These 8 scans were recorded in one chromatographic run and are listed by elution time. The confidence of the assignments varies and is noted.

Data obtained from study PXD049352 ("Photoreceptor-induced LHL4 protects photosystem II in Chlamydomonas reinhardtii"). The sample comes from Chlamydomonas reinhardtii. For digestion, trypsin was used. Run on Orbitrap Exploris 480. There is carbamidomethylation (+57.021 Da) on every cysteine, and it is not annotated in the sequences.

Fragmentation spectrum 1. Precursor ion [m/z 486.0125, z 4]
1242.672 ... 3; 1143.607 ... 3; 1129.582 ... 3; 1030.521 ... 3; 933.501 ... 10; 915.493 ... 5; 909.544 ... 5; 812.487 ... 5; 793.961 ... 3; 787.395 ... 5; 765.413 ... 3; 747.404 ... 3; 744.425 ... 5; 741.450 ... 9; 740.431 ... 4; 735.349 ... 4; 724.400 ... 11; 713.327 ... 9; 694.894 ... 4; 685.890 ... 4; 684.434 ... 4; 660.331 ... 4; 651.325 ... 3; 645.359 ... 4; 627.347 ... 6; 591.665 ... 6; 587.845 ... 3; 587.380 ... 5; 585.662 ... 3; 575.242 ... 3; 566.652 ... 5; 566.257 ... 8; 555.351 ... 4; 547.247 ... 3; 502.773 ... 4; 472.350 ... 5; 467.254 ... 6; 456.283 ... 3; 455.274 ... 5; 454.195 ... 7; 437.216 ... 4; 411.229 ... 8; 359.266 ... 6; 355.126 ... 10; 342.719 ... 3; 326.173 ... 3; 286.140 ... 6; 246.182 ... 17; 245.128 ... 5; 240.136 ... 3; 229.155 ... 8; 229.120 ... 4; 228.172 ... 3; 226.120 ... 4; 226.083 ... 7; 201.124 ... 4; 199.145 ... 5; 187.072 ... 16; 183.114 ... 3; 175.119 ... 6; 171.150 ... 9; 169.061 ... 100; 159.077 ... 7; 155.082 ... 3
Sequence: unidentified

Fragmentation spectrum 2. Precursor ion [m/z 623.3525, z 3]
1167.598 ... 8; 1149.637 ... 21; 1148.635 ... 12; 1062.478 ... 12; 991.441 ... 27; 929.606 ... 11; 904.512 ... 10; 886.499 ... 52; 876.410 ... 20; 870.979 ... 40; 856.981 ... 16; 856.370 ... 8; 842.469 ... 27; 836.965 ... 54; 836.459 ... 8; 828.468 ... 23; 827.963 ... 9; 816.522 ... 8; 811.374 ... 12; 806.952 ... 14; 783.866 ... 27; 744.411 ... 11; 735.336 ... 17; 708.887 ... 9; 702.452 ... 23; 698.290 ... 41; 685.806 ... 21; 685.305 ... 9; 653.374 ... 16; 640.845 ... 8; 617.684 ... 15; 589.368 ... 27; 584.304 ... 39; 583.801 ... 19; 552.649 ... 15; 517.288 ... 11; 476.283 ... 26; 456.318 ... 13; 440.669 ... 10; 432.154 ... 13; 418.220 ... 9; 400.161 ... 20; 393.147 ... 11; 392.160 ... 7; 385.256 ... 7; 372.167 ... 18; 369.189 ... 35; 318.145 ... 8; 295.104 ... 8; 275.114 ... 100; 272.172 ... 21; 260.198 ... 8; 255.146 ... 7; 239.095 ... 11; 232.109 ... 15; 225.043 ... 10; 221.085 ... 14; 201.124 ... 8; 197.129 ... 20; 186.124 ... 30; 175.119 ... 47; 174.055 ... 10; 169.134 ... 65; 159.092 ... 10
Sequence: AGKPVE(-h2o)RPFSDILTSIR
Confidence in the match: speculative
Could also be: AGKPVERPFSD(-h2o)ILTSIR [speculative]
Too few site-determining ions to place the modification firmly.
Annotated peaks, assuming the first: 886.499 -> y8-H2O+, 175.119 -> y1+, 589.368 -> y5+, 476.283 -> y4+, 702.452 -> y6+, 583.801 -> b11++, 1148.635 -> y10+, 517.288 -> b10-H2O++, 904.512 -> y8+

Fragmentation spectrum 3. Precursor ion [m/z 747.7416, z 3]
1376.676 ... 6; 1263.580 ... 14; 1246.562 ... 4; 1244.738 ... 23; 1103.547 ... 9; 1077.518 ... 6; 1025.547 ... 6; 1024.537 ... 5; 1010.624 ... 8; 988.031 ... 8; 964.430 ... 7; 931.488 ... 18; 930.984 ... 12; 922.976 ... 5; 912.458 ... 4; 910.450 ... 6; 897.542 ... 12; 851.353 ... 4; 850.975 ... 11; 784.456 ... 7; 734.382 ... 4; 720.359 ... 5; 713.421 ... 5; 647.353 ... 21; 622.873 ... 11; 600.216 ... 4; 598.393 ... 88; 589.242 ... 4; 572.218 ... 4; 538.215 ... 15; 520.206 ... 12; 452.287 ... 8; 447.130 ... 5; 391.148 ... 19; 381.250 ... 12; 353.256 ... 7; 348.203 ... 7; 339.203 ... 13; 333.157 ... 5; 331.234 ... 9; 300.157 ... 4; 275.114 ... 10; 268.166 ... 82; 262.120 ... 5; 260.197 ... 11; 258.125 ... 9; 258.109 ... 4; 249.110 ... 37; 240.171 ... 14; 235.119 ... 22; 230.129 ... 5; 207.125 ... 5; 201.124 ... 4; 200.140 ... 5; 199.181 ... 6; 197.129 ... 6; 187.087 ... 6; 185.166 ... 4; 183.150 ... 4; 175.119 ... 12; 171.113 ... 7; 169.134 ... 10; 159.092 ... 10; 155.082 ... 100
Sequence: (+26)-AGLLCGNDGLPHLIADPGLALK
Confidence in the match: good
Modified residues: an acetaldehyde adduct on the N-terminus | Calculated monoisotopic mass: 2240.1987 Da | Precursor error: +1.9 ppm | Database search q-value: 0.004
Annotated peaks: 155.082 -> b2+, 598.393 -> y6+, 268.166 -> b3+, 1244.738 -> y12+, 235.119 -> int(PH), 647.353 -> int(PHLIAD), 931.488 -> y18++ 13C, 240.171 -> a3+, 339.203 -> int(PGLA), 381.250 -> b4+, 897.542 -> y9+, 930.984 -> y18++, 850.975 -> y17++, 622.873 -> y12++, 260.197 -> y2+, 331.234 -> y3+, 1010.624 -> y10+, 452.287 -> int(PGLAL), 353.256 -> a4+, 784.456 -> y8+, 348.203 -> int(LPH), 171.113 -> int(GL), 447.130 -> int(CGND), 713.421 -> y7+, 207.125 -> int(PH-CO), 300.157 -> int(IAD)

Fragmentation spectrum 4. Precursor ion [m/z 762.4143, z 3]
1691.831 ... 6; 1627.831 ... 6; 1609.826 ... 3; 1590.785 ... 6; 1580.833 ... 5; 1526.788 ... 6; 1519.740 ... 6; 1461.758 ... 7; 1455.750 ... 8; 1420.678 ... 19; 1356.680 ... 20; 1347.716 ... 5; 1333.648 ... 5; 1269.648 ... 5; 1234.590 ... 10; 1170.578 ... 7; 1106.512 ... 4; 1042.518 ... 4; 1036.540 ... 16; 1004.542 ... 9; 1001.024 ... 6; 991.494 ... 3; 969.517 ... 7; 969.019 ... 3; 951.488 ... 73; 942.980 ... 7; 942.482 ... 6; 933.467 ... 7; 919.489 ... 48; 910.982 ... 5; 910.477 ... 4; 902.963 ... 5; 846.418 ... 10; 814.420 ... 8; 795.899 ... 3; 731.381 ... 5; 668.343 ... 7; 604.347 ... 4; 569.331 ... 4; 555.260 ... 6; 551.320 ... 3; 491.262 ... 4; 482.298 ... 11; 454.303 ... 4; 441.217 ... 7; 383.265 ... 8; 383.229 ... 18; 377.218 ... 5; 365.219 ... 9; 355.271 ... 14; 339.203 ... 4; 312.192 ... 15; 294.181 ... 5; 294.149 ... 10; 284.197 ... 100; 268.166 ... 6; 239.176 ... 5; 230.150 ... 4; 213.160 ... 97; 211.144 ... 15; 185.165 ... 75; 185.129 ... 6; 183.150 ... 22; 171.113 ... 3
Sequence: unknown

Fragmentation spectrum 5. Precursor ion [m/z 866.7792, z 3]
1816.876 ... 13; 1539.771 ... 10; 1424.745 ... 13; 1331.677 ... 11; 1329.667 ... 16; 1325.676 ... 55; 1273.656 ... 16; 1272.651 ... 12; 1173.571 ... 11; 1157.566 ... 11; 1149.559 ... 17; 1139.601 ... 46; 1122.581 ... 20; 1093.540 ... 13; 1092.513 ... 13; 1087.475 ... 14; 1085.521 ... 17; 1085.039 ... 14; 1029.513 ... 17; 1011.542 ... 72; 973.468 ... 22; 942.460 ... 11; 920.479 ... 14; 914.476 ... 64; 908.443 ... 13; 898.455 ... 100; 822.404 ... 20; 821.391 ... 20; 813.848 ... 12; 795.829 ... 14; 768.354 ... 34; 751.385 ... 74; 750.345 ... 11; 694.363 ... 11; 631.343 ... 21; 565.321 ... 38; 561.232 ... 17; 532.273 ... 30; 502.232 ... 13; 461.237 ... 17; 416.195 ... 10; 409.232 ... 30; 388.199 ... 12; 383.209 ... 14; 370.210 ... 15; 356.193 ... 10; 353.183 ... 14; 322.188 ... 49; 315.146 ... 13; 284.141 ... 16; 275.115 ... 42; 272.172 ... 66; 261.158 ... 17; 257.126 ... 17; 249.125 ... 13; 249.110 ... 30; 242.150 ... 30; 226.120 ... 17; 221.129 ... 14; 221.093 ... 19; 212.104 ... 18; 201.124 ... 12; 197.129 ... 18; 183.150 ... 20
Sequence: VAIQQLEFEDVWQLFGEGVHPR isolated at M+1
Confidence in the match: firm
Modified residues: none | Formula: C120H177N31O34 | Calculated monoisotopic mass: 2596.3074 Da | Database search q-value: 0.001
Annotated peaks: 898.455 -> y8+, 751.385 -> y7+, 1011.542 -> y9+, 272.172 -> y2+, 1325.676 -> y11+, 1139.601 -> y10+, 565.321 -> y5+, 409.232 -> y3+, 242.150 -> int(IQ), 1122.581 -> y10-NH3+, 1029.513 -> y17++, 261.158 -> int(LF), 257.126 -> int(QQ), 1273.656 -> b11+ 13C, 370.210 -> int(IQQ), 908.443 -> y15++, 315.146 -> int(WQ), 1424.745 -> y12+, 1093.540 -> y18++, 1272.651 -> b11+, 1157.566 -> y19++, 1173.571 -> b10+, 694.363 -> y6+, 1539.771 -> y13+

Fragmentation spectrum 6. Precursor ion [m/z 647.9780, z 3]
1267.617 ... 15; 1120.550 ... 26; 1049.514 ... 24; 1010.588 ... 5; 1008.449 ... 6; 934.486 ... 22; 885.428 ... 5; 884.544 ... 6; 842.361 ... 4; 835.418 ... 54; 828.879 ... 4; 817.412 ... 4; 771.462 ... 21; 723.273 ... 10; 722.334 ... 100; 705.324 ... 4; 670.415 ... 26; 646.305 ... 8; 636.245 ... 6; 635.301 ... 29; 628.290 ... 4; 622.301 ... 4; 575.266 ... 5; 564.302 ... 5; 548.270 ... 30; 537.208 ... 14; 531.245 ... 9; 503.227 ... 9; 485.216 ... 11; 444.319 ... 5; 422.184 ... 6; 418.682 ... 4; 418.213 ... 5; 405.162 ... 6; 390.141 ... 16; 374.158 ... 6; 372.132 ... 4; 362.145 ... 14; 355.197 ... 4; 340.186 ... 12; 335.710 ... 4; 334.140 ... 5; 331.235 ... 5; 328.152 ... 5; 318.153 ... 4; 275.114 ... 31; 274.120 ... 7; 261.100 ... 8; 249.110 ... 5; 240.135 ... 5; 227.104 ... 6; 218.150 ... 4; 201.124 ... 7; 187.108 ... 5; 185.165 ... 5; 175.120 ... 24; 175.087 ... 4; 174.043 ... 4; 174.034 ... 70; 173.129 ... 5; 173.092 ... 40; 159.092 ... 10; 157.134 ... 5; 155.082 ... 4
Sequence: no reliable match

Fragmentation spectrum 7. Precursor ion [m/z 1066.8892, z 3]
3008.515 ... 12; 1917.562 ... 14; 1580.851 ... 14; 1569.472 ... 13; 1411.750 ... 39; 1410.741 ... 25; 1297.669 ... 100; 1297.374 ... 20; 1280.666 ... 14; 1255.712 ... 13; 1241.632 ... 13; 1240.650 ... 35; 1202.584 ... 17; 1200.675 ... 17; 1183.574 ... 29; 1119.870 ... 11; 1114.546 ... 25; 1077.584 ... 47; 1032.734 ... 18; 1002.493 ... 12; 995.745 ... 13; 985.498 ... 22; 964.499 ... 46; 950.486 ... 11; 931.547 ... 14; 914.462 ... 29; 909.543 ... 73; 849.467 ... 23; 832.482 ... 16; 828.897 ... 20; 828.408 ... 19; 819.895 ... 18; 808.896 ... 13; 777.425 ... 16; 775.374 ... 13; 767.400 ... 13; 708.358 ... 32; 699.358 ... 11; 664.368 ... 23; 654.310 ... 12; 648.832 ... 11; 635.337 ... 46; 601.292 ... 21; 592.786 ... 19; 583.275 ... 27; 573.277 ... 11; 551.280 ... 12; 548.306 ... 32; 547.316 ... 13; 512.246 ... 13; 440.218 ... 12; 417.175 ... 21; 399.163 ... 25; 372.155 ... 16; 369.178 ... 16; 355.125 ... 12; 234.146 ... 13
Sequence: LPGVDVDAFAESLTNSGLLGYIDTLSGGSISK isolated at M+2
Confidence in the match: good
Modified residues: none | Formula: C141H226N34O50 | Calculated monoisotopic mass: 3195.6187 Da | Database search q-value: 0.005
Annotated peaks: 1297.669 -> y13+, 1077.584 -> y11+, 964.499 -> y10+, 635.337 -> y7+, 1411.750 -> y14+ 13C, 1240.650 -> y12+, 548.306 -> y6+, 1183.574 -> b12-H2O+, 914.462 -> b9+, 583.275 -> int(PGVDVD), 1114.546 -> b11+, 1410.741 -> y14+, 849.467 -> y9+, 985.498 -> b10+, 369.178 -> int(PGVD), 1580.851 -> y16+, 767.400 -> b8+, 234.146 -> y2+

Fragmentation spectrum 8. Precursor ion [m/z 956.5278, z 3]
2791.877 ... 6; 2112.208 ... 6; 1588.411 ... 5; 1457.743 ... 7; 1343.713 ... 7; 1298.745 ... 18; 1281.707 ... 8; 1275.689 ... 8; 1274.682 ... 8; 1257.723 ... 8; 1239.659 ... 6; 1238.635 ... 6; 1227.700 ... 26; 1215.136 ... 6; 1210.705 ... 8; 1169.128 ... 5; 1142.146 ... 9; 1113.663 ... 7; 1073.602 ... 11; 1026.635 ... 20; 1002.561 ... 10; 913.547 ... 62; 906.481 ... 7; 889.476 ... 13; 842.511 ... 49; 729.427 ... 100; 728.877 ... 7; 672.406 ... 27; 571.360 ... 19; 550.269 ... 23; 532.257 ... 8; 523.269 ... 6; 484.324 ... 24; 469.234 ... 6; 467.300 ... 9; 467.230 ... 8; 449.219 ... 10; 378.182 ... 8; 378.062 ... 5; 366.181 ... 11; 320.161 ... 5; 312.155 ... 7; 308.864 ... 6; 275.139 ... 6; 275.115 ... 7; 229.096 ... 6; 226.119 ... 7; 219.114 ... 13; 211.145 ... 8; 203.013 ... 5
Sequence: unidentified